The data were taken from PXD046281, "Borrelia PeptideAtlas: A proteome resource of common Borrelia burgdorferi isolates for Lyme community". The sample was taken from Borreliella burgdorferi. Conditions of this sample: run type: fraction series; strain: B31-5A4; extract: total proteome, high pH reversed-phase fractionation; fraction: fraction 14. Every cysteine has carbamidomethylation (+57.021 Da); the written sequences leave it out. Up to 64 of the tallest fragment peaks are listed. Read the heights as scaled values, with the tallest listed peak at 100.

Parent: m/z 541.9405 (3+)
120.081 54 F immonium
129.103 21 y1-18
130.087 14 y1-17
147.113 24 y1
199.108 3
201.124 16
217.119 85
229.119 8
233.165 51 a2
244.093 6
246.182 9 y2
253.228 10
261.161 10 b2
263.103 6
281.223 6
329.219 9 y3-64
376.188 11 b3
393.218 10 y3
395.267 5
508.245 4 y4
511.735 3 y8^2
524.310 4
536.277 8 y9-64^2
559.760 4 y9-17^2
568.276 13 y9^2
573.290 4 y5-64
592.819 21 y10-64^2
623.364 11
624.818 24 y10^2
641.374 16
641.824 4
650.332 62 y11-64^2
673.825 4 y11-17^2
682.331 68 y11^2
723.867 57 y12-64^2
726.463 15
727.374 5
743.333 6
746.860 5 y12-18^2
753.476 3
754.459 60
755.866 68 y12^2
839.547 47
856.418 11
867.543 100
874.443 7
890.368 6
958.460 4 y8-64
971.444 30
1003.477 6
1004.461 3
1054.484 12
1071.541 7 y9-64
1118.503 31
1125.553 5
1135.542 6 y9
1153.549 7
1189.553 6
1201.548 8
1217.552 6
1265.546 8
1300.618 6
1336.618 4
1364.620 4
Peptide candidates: {"IFDILNRDEDM[+15.9949]VK": "99%"}
Chemical formula: C70H114N18O24S
Calculated mass: 1622.7974 Da
Precursor error: +1.4 ppm
Cleavages seen: 9 of 12
Order taken from the database: N6-E9